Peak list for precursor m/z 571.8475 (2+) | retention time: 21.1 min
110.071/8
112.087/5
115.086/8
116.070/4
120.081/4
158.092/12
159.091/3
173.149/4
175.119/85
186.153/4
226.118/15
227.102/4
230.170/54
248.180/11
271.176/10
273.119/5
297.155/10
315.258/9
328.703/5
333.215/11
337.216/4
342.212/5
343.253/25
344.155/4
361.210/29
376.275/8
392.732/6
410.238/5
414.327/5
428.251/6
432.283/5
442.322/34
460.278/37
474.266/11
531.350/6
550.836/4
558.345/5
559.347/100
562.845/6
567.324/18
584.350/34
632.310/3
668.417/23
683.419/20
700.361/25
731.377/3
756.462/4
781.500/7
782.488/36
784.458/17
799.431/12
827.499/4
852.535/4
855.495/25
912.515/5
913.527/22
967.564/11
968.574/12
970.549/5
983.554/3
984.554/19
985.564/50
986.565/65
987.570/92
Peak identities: Imm-R-NH3 112.087, y1-NH3 158.092, y1 175.119, int(PQ) 226.118, whole tag 230.170, y2-NH3 271.176, int(PQA) 297.155, a1 333.215, y6²⁺ 342.212, b1 361.210, int(PQAL) 410.238, a2 432.283, b2 460.278, a3 531.350, b3 559.347, precursor-H2O²⁺ 562.845, y5-NH3 567.324, y5 584.350, y6 683.419, a5 756.462, y7 782.488, b5 784.458, a6 827.499, b6 855.495, b7 968.574
Peptide: (+229.16)-MVVPQALR
Reliability: 99%
Modified residues: a TMT 6/10/11-plex tag on the N-terminus; Elemental formula: C48[13C]4H92N13[15N]O12S; Monoisotopic mass: 1141.6844 Da; Explained intensity: 52%; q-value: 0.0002; Protein: 60S ribosomal protein L16-like protein (CTHT_0068840, G0SH61); Protein positions: 120-127; Organism: Chaetomium thermophilum; Observed mass: 1141.680 Da; Order not shown by the fragments: P4-Q5

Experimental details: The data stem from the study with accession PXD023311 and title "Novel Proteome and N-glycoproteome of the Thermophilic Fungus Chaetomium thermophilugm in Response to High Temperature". Sample: Thermochaetoides thermophila. The sample: strain: CGMCC 3.17990; material: mycelium; medium: CCM medium; time: 3 days growth; temperature: 30, 50 and 55 °C mixed in one TMT set; fraction: 14. Protein cleavage by trypsin. The measurements used Q Exactive Plus as the mass spectrometer and HCD for fragmentation.